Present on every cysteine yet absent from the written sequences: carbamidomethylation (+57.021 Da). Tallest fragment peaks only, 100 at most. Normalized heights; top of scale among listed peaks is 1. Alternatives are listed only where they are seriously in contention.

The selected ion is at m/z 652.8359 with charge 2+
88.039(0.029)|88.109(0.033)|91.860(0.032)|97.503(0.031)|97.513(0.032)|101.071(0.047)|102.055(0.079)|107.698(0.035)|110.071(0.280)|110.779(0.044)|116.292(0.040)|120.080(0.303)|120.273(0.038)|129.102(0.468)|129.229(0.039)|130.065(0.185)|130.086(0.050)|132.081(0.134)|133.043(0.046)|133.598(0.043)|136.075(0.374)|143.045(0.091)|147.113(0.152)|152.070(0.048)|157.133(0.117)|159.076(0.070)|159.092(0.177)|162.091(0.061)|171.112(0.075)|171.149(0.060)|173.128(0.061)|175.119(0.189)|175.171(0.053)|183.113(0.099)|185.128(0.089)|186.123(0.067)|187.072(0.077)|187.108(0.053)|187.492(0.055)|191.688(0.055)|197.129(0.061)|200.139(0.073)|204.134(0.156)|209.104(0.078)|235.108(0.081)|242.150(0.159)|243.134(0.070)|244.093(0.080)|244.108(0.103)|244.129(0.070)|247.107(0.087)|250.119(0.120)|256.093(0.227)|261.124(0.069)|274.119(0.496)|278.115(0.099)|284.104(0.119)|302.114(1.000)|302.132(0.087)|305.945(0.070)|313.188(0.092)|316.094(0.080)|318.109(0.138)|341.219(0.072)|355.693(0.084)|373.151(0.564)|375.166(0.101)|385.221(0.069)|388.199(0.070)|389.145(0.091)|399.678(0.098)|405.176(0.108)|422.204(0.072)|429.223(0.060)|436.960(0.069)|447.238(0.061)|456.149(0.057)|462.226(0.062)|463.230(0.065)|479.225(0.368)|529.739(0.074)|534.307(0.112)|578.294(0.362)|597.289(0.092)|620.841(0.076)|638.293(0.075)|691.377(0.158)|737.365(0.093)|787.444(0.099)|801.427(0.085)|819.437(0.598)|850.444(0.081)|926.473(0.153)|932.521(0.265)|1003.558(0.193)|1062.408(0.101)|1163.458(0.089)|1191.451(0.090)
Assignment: DWAIGAIVGW(diox)GK, probability 90%
Explained intensity: 47% | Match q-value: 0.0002 | Residues whose order the peaks leave open: D1-W2, G5-A6
Peaks accounted for:
m/z 147.113: y1
m/z 204.134: y2
m/z 422.204: y3
m/z 479.225: y4
m/z 578.294: y5
m/z 691.377: y6
m/z 819.437: y8
m/z 932.521: y9
m/z 1003.558: y10
m/z 302.114: b2
m/z 373.151: b3
m/z 129.102: y1-H2O
m/z 130.086: y1-NH3
m/z 186.123: y2-H2O
m/z 187.108: y2-NH3
m/z 405.176: y3-NH3
m/z 284.104: b2-H2O
m/z 88.039: a1
m/z 274.119: a2
m/z 242.150: internal-AIG
m/z 313.188: internal-AIGA
m/z 341.219: internal-GAIV
m/z 375.166: internal-VGW(diox)
m/z 159.092: immonium W

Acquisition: Sample: Prevotella intermedia ATCC 25611 = DSM 20706. Experimental condition: strain: ATCC 25611; medium: brain-heart infusion and tryptic soy broth with hemin, vitamin K and cysteine; time: 24 h growth. The sample was digested using trypsin. Mass spectrometer: Orbitrap Fusion Lumos.